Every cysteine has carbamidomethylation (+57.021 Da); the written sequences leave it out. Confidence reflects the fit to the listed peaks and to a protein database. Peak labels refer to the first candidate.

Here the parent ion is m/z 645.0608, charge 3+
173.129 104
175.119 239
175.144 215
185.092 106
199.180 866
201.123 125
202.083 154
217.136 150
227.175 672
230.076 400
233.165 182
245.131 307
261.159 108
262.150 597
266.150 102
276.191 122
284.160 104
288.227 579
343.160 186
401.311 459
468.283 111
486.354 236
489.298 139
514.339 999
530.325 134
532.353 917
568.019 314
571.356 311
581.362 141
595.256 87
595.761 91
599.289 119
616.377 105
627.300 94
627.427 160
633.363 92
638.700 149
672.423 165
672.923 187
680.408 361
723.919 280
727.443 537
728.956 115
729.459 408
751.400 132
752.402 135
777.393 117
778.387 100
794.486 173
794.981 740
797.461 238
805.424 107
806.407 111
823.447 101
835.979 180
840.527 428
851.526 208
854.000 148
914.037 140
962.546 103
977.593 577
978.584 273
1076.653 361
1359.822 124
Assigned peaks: 175.12 y1; 199.18 a2; 227.18 b2; 266.15 internal-PSV-H2O; 284.16 internal-PSV; 489.30 y9++; 530.33 y10-NH3++; 571.36 y5; 680.41 y13++; 723.92 y14++; 727.44 y7; 797.46 y15++; 840.53 y8; 854.00 y16++; 977.59 y9; 1076.65 y10; 1359.82 y13
Proposed sequence: LLLFSPSVVHLGVPLSVR (confident, 99%)
Formula: C92H153N23O22
Mass error: +2.3 ppm
Share of listed intensity explained: 34%
Cleavages seen: 10 of 17
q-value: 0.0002
Neutral mass: 1932.161 Da

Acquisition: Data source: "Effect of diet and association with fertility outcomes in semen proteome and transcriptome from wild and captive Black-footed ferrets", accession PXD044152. The sample under study is from Mustela nigripes. The sample: material: semen (pooled by diet group); method: C18 nanoLC 60 min, Orbitrap Exploris 480, data-dependent acquisition. The proteins had been digested by trypsin.